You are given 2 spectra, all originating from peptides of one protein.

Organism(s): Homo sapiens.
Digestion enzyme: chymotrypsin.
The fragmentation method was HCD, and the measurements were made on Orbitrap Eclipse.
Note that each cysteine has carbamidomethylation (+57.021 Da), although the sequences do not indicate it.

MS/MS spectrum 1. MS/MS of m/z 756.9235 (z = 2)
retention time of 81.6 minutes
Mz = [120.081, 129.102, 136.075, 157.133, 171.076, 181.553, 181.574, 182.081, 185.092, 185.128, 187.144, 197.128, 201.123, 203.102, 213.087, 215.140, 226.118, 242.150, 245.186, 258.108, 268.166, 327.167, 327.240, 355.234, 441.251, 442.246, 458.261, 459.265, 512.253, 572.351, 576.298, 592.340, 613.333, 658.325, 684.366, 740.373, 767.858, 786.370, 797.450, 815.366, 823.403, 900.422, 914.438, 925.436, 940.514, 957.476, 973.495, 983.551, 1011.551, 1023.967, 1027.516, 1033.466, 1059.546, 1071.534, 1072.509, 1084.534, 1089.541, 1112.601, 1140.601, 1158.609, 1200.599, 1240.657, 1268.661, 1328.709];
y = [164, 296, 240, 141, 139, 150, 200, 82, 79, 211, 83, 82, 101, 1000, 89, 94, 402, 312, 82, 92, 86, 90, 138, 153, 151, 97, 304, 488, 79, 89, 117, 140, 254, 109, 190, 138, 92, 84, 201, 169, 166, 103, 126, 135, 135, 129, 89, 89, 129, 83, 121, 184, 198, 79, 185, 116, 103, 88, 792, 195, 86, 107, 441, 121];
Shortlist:
* LAGLVSRENAEQLL, probability 0.99
Fragment assignments: a_2 = 157.133, b_2 = 185.128, b_3 = 242.150, y_2 = 245.186, a_4 = 327.240, b_4 = 355.234, b_9 = 940.514, b_10 = 1011.551, y_9 = 1059.546, a_11 = 1112.601, b_11 = 1140.601, y_10 = 1158.609, a_12 = 1240.657, b_12 = 1268.661, y_12 = 1328.709

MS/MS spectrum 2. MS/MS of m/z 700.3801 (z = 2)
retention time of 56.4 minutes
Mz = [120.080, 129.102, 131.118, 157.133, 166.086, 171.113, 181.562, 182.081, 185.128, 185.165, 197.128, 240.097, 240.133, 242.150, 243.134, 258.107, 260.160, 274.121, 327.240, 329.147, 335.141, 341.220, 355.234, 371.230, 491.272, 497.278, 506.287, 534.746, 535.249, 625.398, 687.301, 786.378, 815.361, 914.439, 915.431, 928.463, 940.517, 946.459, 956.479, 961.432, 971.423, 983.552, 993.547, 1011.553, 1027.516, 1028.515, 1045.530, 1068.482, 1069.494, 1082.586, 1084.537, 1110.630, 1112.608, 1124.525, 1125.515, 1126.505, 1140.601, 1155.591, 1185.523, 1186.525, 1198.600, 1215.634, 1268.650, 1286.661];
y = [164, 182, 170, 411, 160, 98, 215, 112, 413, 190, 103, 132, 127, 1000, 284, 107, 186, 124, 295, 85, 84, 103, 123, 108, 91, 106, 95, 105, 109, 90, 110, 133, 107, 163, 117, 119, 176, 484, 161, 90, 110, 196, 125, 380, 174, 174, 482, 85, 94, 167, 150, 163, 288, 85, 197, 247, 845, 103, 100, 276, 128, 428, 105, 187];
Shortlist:
* LAGLVSRENAEQL, probability 0.99
Fragment assignments: a_2 = 157.133, int GL = 171.113, b_2 = 185.128, int EQ-H2O = 240.097, b_3 = 242.150, y_2-NH3 = 243.134, int EQ = 258.107, y_2 = 260.160, a_4 = 327.240, int AEQ = 329.147, int AGLV = 341.220, b_4 = 355.234, b_10-H2O^2 = 497.278, b_10^2 = 506.287, b_9 = 940.517, y_8 = 946.459, b_10-H2O = 993.547, b_10 = 1011.553, y_9-H2O = 1027.516, y_9-H2O 13C = 1028.515, y_9 = 1045.530, a_11 = 1112.608, b_11 = 1140.601, y_11-NH3 = 1198.600, y_11 = 1215.634, b_12 = 1268.650, y_12 = 1286.661

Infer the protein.
Heat shock 70 kDa protein 12B (HSPA12B, Q96MM6).

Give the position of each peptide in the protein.
LAGLVSRENAEQL (225-237), LAGLVSRENAEQLL (225-238).

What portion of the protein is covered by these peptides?
14 of the 686 residues, or 2%.